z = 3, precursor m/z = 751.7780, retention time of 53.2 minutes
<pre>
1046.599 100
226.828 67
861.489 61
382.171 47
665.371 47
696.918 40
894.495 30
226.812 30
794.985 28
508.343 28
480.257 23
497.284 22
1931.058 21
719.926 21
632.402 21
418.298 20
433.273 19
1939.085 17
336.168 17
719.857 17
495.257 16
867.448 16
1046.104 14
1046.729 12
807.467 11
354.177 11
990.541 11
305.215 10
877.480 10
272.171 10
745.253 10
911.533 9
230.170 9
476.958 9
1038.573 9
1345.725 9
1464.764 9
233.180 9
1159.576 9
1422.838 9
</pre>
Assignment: [+304.2071]-QGEIVK[+304.2071]EPVPAPPQR
Match confidence: 0.90
Mods: a TMTpro tag on the N-terminus and a TMTpro tag on K6; Molecular formula: C89[13C]14H171N23[15N]4O28; Calculated monoisotopic mass: 2252.3138 Da; Error: -0.7 ppm; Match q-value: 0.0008; Source protein: histidine kinase (Bd2843, Q6MJD6); Location: 408-422; Taxon: Bdellovibrio bacteriovorus; Neutral mass: 2252.312 Da; Order not fixed by the main ion series: G2-V5, P8-V9, P10-A11, P12-R15
Ions assigned:
cleaved tag: 305.22
b1: 433.27
y4-NH3: 480.26
y4: 497.28
b6^2: 632.40
y6: 665.37
b7^2: 696.92
b9^2: 794.99
y8: 861.49
y9: 990.54
y10: 1422.84

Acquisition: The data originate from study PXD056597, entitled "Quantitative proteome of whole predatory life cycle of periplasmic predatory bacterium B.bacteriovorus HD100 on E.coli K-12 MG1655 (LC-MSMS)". The sample comes from Bdellovibrio bacteriovorus HD100. Recorded for this sample: strain: HD100 and K-12 MG1655; material: cell pellet; genotype: wild type; medium: Ca/HEPES buffer. Peptides were produced with trypsin as the protease. Which instrument? Orbitrap Fusion Lumos.